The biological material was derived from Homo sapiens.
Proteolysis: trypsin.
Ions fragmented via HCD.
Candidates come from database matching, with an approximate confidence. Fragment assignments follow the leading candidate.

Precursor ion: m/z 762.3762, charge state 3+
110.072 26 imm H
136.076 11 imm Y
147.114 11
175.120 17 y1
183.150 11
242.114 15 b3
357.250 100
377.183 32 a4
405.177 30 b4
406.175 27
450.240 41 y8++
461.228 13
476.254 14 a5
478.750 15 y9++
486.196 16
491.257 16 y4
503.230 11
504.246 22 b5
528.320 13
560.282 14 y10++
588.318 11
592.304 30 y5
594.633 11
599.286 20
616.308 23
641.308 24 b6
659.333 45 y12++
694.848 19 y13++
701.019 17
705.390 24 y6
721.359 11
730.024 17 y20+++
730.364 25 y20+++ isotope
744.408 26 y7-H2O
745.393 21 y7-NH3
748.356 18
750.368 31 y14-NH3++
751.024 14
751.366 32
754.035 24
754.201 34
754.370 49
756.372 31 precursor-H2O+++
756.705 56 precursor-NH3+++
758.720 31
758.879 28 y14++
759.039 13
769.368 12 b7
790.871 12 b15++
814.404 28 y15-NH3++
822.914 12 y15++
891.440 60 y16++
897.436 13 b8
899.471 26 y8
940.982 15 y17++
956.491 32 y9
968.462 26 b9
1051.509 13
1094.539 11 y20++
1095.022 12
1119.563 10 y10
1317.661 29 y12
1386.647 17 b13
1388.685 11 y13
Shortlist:
1) PSGYVHQQAPTYGHGLTSTQR, 99%
Precursor error: +3.6 ppm
Explained intensity: 64%
Bond coverage: 15 of 20
Protein's organism: Homo sapiens
Neutral mass: 2284.107 Da